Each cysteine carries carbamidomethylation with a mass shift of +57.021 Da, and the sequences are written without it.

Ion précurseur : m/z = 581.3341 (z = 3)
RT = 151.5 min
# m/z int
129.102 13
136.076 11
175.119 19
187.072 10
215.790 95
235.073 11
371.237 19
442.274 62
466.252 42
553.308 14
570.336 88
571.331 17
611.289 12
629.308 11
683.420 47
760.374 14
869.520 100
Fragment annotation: 175.119: y1, 371.237: y3, 442.274: y4, 570.336: y5, 683.420: y6, 869.520: y8, 187.072: b2, 553.308: y5-NH3, 235.073: internal SM[Oxidation]
Best hit: EGLLSM[Oxidation]LLSVLQAPVR (probable, 90%)
Modifications: oxidation on M6 | Precursor error: -0.2 ppm | Bonds covered: 7 of 15 | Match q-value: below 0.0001 | From protein: Large ribosomal subunit protein uL10 (rplJ, Q8DUH2) | Position in protein: 134-149 | Measured neutral mass: 1740.980 Da | Residues the ladder does not order: E1-G2, L3-L8, S9-V10, P14-V15

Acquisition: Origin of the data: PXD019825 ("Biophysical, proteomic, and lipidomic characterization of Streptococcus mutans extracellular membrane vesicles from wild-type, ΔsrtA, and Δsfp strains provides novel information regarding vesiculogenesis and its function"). The sample was prepared from Streptococcus mutans serotype C. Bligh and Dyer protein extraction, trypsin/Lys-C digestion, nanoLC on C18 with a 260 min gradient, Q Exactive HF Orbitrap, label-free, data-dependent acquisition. Experimental condition: material: cytoplasmic membrane; medium: Terleckyj defined medium; genotype: srtA deletion. The protease used was trypsin. Data were collected on Q Exactive HF.